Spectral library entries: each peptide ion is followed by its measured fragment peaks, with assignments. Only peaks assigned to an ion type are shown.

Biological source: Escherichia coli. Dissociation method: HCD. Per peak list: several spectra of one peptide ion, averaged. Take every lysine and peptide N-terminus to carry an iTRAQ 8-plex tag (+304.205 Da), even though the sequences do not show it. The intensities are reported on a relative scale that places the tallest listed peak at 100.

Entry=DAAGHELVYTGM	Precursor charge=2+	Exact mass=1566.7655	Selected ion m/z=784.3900
Peak m/z;abundance;Annotation
443.224;100;b6++
499.767;48;b7++
110.072;40;Imm-H
619.338;20;b4+
420.239;12;b1+
136.077;12;Imm-Y
549.301;10;b8++
885.442;9;b6+
305.212;7;intact tag
756.397;6;b5+
265.121;5;int(YT)
491.275;5;b2+
562.314;5;b3+
998.525;5;b7+
207.081;5;y2+
237.125;5;int(YT-CO)
102.056;4;Imm-E
150.060;4;y1+
159.078;4;int(TG)
308.130;4;y3+
Match probability: 0.99

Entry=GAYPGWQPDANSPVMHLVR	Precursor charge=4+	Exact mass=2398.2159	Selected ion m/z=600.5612
Peak m/z;abundance;Annotation
159.093;100;Imm-W
110.073;64;Imm-H
433.272;53;b2+
596.337;50;b3+
136.077;42;Imm-Y
851.502;34;y7+
175.121;33;y1+
750.413;29;b5+
213.089;28;int(PD)
362.234;24;b1+
568.343;21;a3+
101.072;19;Imm-Q
305.212;18;intact tag
405.277;17;a2+
524.336;16;y4+
655.380;15;y5+
185.094;14;int(SP)
938.533;13;y8+
155.083;12;int(PG)
284.126;11;int(PDA)
341.164;10;int(PGW)
104.054;9;Imm-M
157.099;9;int(SP-CO)
127.088;8;int(PG-CO)
274.190;8;y2+
469.223;8;int(PGWQ)
387.279;8;y3+
1052.571;7;y9+
169.135;7;int(PV-CO)
197.130;7;int(PV)
426.254;6;y7++
Match probability: 0.99

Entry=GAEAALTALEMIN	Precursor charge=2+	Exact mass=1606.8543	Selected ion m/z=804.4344
Peak m/z;abundance;Annotation
704.389;100;b5+
817.473;72;b6+
989.560;65;b8+
633.352;58;b4+
104.054;46;Imm-M
900.513;40;b7-H2O+
133.062;36;y1+
102.056;35;Imm-E
562.315;31;b3+
971.548;31;b8-H2O+
990.551;30;b8+ iso1
246.147;29;y2+
1231.694;26;b10+
229.120;26;y2-NH3+
918.523;24;b7+
305.211;23;intact tag
1102.649;22;b9+
268.168;20;int(ALT-H2O)
286.178;14;int(ALT)
433.268;13;b2+
Match probability: 0.99